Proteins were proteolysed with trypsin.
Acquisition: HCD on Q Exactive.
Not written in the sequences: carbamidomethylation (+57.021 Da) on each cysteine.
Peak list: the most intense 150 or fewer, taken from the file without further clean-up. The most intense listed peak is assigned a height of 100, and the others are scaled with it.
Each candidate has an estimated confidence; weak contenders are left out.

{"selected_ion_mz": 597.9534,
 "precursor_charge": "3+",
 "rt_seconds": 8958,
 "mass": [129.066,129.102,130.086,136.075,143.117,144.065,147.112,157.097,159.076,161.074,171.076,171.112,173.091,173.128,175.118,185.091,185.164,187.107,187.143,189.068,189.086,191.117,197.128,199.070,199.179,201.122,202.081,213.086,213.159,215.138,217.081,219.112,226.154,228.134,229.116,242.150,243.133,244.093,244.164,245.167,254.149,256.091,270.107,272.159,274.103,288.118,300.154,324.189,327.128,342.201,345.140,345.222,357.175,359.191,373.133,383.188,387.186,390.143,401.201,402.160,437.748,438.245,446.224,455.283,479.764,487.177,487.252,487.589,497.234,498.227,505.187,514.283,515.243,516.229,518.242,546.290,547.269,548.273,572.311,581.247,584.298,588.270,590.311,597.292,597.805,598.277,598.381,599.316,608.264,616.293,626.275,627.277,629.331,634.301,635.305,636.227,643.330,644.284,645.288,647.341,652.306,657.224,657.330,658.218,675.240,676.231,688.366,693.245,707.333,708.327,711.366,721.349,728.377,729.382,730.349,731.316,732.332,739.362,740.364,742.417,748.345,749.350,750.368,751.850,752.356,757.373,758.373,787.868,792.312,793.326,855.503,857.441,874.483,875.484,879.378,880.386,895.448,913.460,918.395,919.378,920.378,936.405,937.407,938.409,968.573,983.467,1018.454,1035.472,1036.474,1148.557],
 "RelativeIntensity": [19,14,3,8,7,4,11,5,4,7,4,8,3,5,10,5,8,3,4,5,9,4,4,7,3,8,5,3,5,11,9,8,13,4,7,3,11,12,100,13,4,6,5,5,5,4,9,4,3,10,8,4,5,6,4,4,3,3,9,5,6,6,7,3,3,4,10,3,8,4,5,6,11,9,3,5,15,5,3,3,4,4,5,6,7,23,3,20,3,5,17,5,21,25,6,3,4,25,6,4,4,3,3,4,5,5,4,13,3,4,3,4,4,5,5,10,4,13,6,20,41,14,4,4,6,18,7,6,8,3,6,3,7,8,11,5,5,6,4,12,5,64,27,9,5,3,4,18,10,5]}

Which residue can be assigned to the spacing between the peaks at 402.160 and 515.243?
The residue mass of leucine or isoleucine (L/I) is 113.084, which matches the gap of 113.083.

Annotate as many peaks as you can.
129.066 b2, 129.102 y1-H2O, 130.086 y1-NH3, 143.117 int(GL-CO), 147.112 y1, 157.097 int(VG), 159.076 int(TG), 161.074 int(GM-CO), 171.076 int(ST-H2O), 171.112 int(GL), 185.091 int(DP-CO), 185.164 int(IV-CO), 189.068 int(GM), 189.086 int(ST), 199.070 int(DT-H2O), 202.081 int(NS), 213.086 int(DP), 213.159 int(IV), 215.138 int(LE-CO), 217.081 int(DT), 226.154 y2-H2O, 243.133 int(LE), 244.093 b3, 244.164 y2, 245.167 y2 isotope, 254.149 int(TGL-H2O), 256.091 int(DTG-H2O), 270.107 int(ADT-H2O), 272.159 int(TGL), 274.103 int(DTG), 288.118 int(ADT), 300.154 int(GLE), 327.128 b4-H2O, 345.140 b4, 359.191 y3, 387.186 int(DTGL), 390.143 int(GMNS), 401.201 int(TGLE), 402.160 b5, 446.224 y4, 487.252 a6, 497.234 b6-H2O, 515.243 b6, 518.242 y10^2+, 547.269 y5, 548.273 y5 isotope, 616.293 y6-H2O, 626.275 b7-H2O, 627.277 b7-H2O isotope, 634.301 y6, 635.305 y6 isotope, 644.284 b7, 645.288 b7 isotope, 731.316 y7-NH3, 739.362 b8-H2O, 740.364 b8-H2O isotope, 748.345 y7, 749.350 y7 isotope, 757.373 b8, 758.373 b8 isotope, 879.378 y8, 880.386 y8 isotope, 895.448 b10-H2O, 913.460 b10, 918.395 y9-H2O, 919.378 y9-NH3, 920.378 y9-NH3 isotope, 936.405 y9, 937.407 y9 isotope, 938.409 y9 2nd isotope, 1018.454 y10-NH3, 1035.472 y10, 1036.474 y10 isotope, 1148.557 y11

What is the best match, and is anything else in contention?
{"GADTGLEIVGMNSTSDPK": "99%"}
Probably co-isolated: EVLILGSGPGVR, charge 2, m/z 598.85; its peaks: 175.118 y1, 229.116 b2, 342.201 b3, 455.283 b4, 572.311 y6, 629.331 y7, 742.417 y8, 855.503 y9